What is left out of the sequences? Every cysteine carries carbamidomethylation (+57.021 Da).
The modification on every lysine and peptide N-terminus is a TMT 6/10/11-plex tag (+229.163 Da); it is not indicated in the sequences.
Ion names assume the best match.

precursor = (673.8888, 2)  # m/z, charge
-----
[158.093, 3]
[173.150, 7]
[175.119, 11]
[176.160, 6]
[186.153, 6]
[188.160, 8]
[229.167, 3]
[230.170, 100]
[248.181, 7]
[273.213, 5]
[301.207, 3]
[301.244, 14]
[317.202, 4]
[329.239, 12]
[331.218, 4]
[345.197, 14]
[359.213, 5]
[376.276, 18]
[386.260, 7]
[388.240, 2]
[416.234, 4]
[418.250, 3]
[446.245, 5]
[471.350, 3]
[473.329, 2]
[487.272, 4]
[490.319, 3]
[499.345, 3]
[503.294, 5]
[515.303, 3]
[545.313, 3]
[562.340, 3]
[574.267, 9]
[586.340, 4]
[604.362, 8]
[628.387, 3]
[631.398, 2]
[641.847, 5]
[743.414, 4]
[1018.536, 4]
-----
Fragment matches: 376.276 (y1); 490.319 (y2); 604.362 (y3); 1018.536 (y7); 329.239 (b1); 386.260 (b2); 499.345 (b3); 628.387 (b4); 743.414 (b5); 301.244 (a1); 471.350 (a3); 230.170 (intact tag)
Assignment: VGLEDNNK, secure
Mods: only the fixed ones
Theoretical neutral mass: 1345.7607 Da
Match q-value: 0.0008
Protein: 3-keto-5-aminohexanoate cleavage enzyme (EMIHUDRAFT_108586, R1G3F2)
Precursor neutral mass: 1345.763 Da
Stretches of unproven order: none

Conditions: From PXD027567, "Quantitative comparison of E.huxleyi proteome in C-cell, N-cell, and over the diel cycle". Organism of origin: Emiliania huxleyi. Protein digestion was performed with trypsin. Spectra were acquired by HCD fragmentation; the instrument was Q Exactive HF.